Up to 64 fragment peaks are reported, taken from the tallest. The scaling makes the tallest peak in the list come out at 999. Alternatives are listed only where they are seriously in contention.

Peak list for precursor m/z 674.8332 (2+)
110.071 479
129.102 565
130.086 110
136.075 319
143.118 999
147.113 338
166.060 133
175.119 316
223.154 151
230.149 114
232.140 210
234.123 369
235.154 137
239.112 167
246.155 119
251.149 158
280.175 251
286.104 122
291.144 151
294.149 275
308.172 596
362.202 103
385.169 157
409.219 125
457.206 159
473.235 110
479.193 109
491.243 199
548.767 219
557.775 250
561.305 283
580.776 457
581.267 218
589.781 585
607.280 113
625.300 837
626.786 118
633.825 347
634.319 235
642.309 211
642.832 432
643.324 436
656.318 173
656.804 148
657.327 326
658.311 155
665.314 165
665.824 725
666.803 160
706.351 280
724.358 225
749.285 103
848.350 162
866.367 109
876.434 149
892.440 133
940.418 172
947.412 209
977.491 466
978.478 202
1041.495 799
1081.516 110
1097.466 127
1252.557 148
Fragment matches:
ion	m/z
imm. H	110.071
y1-H2O	129.102
y1-NH3	130.086
imm. Y	136.075
a1	143.118
y1	147.113
y2-CH4SO	230.149
int. HT	239.112
a2	280.175
y2	294.149
b2	308.172
b3	409.219
y3	457.206
int. PAYM(ox)	479.193
y5-CH4SO	561.305
y10-H2O++	580.776
y10-NH3++	581.267
y10++	589.781
b5-H2O	607.280
b5	625.300
precursor-CH4SO++	642.832
precursor-H2O++	665.824
b6-H2O	706.351
b6	724.358
b8	892.440
y9-CH4SO	977.491
y9	1041.495
Candidate sequences:
1) (cam)-IHTDTVPAYM(ox)K - 0.65
2) IH(cam)TDTVPAYM(ox)K - 0.10
3) something unlisted - 0.25
The site of the modification is ambiguous.

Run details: The analysed material came from Scophthalmus maximus. Experimental condition: material: liver lipid droplets; time: 48 hours post-injection; treatment: PBS injection (control). The digestion used trypsin. Instrument used: Q Exactive HF. Fragmentation used: HCD.